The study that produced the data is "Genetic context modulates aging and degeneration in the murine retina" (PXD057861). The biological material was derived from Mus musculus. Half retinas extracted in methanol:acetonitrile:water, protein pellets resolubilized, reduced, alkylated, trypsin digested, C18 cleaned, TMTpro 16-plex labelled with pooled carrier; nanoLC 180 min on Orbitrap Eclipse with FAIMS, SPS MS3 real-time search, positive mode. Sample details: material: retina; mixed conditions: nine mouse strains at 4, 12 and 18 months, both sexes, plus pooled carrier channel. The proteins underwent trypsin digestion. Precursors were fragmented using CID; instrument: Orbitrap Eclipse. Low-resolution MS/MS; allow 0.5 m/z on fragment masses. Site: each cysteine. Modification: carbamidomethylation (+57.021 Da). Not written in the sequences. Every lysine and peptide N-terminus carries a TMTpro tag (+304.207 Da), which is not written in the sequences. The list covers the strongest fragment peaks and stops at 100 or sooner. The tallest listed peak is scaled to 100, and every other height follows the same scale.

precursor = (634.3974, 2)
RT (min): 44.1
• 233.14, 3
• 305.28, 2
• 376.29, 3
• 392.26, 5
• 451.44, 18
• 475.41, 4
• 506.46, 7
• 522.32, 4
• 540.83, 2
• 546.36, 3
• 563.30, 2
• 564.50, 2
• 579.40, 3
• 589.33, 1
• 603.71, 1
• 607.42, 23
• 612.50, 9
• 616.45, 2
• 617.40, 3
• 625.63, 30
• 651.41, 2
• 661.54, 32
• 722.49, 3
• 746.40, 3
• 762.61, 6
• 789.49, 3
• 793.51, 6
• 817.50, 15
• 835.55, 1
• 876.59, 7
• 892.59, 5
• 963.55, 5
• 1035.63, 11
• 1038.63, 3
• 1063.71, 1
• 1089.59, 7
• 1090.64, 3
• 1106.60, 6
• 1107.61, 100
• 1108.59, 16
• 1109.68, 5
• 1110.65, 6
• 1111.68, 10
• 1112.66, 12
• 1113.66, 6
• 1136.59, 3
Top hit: AVAAEAK - 99%
Error: +0.8 ppm
Share of listed intensity explained: 25%
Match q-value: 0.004
Specificity: one end was not made by the enzyme
Order not shown by the fragments: none
Ions assigned: {"451.44": "y1", "522.32": "y2", "651.41": "y3", "722.49": "y4", "793.51": "y5", "892.59": "y6", "376.29": "b1", "475.41": "b2", "546.36": "b3", "617.40": "b4", "746.40": "b5", "817.50": "b6", "789.49": "a6", "625.63": "precursor-H2O++"}